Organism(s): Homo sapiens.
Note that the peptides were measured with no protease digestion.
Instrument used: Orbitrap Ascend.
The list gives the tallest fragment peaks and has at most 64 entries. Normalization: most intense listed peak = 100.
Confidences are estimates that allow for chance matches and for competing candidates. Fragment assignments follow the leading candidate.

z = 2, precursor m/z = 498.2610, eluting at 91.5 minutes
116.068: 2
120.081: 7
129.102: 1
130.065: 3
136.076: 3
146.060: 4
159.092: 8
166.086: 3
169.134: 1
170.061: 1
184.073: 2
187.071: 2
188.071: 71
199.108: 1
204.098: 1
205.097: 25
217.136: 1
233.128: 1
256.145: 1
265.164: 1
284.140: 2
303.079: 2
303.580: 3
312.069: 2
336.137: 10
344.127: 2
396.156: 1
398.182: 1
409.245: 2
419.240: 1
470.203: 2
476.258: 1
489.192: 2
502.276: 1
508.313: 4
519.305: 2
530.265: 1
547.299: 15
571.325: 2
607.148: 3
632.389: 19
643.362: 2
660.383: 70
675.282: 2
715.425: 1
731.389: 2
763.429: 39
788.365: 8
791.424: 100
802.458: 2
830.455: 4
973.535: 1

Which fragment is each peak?
mz,ion
136.076,Y immonium
159.092,W immonium
205.097,y1
336.137,y2
419.240,b3
476.258,b4
519.305,a5
547.299,b5
632.389,a6
643.362,b6-NH3
660.383,b6
763.429,a7
791.424,b7

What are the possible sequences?
RVYGALMW
Confidence in the match: confident